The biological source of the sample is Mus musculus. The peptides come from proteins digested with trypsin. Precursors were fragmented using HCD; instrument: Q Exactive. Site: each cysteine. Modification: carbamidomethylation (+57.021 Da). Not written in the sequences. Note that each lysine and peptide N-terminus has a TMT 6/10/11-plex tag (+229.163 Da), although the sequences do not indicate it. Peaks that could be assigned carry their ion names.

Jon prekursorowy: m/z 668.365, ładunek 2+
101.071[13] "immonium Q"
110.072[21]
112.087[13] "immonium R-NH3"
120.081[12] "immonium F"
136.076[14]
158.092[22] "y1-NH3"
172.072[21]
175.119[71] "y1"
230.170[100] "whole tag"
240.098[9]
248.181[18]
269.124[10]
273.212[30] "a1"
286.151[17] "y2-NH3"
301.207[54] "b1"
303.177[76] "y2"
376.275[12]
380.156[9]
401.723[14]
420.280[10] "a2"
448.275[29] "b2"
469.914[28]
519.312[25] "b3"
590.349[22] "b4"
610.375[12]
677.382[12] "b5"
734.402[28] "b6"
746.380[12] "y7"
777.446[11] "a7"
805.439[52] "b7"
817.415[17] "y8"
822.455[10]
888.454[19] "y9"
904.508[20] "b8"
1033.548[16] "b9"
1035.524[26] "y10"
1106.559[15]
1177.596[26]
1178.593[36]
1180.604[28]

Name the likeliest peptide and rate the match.
AFAASGAVEQR (confidence 0.99)